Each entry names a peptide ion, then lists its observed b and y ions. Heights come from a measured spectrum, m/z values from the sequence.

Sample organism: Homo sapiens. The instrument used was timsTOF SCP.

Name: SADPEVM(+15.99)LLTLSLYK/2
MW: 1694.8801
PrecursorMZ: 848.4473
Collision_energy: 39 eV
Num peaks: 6
510.292 400 y4
599.267 999 b6
623.376 762 y5
837.508 829 y7
972.471 607 b9
1097.627 407 y9

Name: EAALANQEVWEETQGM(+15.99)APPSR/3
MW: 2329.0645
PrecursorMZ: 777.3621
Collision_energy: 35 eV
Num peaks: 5
456.257 476 y4
527.294 821 y5
674.329 999 y6
731.350 551 y7
960.457 205 y9

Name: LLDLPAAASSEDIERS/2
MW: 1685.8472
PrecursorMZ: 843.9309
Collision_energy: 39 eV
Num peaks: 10
342.202 999 b3
455.286 735 b4
552.339 654 b5
694.413 632 b7
748.347 382 y6
765.451 287 b8
835.379 881 y7
922.411 602 y8
993.448 338 y9
1232.575 404 y12

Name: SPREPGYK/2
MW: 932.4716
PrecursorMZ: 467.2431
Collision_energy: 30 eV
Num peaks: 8
310.176 891 y2
367.198 715 y3
464.250 421 y4
470.236 999 b4
567.289 646 b5
624.310 744 b6
749.394 940 y6
787.373 607 b7

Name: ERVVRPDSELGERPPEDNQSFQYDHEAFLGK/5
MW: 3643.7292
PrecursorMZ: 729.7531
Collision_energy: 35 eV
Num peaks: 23
317.218 255 y3
320.698 338 b5^2+
385.219 98 b3
401.216 317 y7^2+
426.738 999 b7^2+
458.730 501 y8^2+
464.287 261 y4
470.254 394 b8^2+
534.775 270 b9^2+
535.324 205 y5
604.291 382 y10^2+
619.828 95 b11^2+
640.389 314 b5
664.366 127 y6
677.825 311 y11^2+
684.349 222 b12^2+
721.341 136 y12^2+
762.400 175 b13^2+
801.425 86 y7
916.452 92 y8
981.487 166 b17^2+
1079.516 116 y9
1207.574 178 y10

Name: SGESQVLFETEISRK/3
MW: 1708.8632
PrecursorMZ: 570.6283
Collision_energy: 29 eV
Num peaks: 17
274.103 89 b3
390.246 255 y3
431.735 469 y7^2+
489.194 243 b5
503.330 396 y4
505.269 441 y8^2+
561.811 400 y9^2+
588.262 190 b6
611.346 518 y10^2+
632.373 372 y5
701.346 352 b7
718.891 999 y12^2+
733.420 271 y6
783.412 263 y13^2+
811.923 558 y14^2+
862.463 239 y7
1009.531 441 y8

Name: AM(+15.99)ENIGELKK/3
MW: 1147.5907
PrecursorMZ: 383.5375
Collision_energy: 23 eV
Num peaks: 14
275.208 298 y2
287.682 500 y5^2+
344.224 533 y6^2+
348.122 466 b3
388.292 424 y3
401.245 445 y7^2+
462.165 449 b4
465.766 638 y8^2+
517.334 348 y4
539.284 395 y9^2+
574.356 999 y5
632.271 483 b6
687.440 340 y6
801.483 290 y7